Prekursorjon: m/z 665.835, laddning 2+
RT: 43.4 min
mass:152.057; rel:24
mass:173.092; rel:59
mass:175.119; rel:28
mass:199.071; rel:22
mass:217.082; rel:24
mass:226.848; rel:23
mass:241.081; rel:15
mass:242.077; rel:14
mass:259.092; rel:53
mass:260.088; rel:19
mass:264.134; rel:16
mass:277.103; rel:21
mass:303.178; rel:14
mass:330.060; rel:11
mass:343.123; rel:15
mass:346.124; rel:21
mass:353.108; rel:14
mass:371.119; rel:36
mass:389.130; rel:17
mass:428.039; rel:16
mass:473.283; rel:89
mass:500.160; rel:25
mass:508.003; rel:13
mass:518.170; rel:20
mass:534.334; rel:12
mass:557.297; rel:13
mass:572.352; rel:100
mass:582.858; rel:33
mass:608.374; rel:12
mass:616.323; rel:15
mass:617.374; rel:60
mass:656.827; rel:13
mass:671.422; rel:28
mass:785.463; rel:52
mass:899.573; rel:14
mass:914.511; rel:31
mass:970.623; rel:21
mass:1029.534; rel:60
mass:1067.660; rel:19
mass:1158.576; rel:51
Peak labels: [(175.119, "y1 +R"), (303.178, "y2 +Q"), (473.283, "y4 +GL"), (572.352, "y5 +V"), (671.422, "y6 +V"), (785.463, "y7 +N"), (914.511, "y8 +E"), (1029.534, "y9 +D"), (1158.576, "y10 +E"), (173.092, "b2 +TA"), (656.827, "parent-H2O++")]
Sequence: TAEDENVVGLQR
Match probability: 0.99
Modifications: none
Calculated mass: 1329.6525 Da
Intensity explained: 46%
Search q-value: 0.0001
Protein: DNA gyrase subunit A (gyrA, P0AES4)
Measured neutral mass: 1329.655 Da

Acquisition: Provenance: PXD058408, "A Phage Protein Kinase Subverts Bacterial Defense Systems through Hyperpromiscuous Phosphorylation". Source organism: Escherichia coli. Cells were lysed in guanidinium buffer, proteins precipitated on filter plates and digested with trypsin, and phosphopeptides enriched with Fe-NTA beads. Sample details: material: cells. Digestion of the proteins employed trypsin. Fragmentation was carried out by HCD.